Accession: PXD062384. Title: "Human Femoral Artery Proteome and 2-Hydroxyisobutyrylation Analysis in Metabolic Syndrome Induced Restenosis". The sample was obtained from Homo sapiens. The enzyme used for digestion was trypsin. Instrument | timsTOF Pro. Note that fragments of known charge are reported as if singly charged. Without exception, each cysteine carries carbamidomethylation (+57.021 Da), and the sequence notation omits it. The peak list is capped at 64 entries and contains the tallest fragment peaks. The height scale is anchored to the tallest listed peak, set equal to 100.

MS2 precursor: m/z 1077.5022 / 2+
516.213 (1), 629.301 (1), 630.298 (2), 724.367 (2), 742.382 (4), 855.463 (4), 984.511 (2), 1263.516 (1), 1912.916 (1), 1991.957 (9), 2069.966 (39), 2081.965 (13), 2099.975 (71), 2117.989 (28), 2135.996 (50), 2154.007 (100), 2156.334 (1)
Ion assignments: no ion series assigned
Best match: none found
Neutral mass: 2152.990 Da